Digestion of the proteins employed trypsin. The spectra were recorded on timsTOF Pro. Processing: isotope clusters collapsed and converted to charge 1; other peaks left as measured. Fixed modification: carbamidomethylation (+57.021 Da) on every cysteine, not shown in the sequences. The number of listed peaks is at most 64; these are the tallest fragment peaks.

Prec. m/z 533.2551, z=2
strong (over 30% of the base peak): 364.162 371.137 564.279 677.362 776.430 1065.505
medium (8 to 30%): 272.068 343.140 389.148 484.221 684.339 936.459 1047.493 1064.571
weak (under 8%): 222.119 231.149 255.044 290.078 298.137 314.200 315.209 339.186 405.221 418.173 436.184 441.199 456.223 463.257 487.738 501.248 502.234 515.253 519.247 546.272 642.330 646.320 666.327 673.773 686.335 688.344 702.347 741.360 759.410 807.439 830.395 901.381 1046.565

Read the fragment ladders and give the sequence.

Charge 2+ and m/z 533.2551 put the neutral mass of the precursor at 1064.496 Da.

y series, C-terminal end first, starting from the mass of water plus a proton (19.018):
y? 364.162: +345.144 = a gap, not read here
y? 564.279: +200.117 = a gap consistent with L/I + S, or T + V
y? 677.362: +113.083 = L/I
y? 776.430: +99.068 = V
y? 936.459: +160.029 = C(+57.02)
Difference between MH+ and the last y ion: 129.04 = E

b series read N-terminus first; origin at a proton (1.007):
b2 290.078: +289.071 = a gap consistent with C(+57.02) + E
b3 389.148: +99.070 = V
b4 502.234: +113.086 = L/I
b? 702.347: +200.113 = a gap consistent with L/I + S, or T + V
Difference between MH+ less water and the last b ion: 345.15 = a gap, not read here

That gives ECVL[200.113 Da][345.144 Da]; these steps do not settle the rest. Read L as L or I.

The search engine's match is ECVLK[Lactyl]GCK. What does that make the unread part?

200.113 Da is K[Lactyl], whose residues add up to 200.116.
345.144 Da is GC[Carbamidomethyl]K, whose residues add up to 345.147.
Whole peptide: calculated 1064.499 Da, measured 1064.496.

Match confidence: fairly high
Peak annotations: 677.362 -> y5; 776.430 -> y6; 1065.505 -> parent; 564.279 -> y4; 364.162 -> y3; 371.137 -> b3-H2O; 484.221 -> b4-H2O; 684.339 -> b5-H2O; 936.459 -> y7; 272.068 -> b2-H2O; 389.148 -> b3; 702.347 -> b5; 502.234 -> b4; 290.078 -> b2; 741.360 -> b6-H2O; 759.410 -> y6-NH3; 901.381 -> b7-H2O; 339.186 -> y5(2+); 546.272 -> y4-H2O; 418.173 -> int. K[Lactyl]GC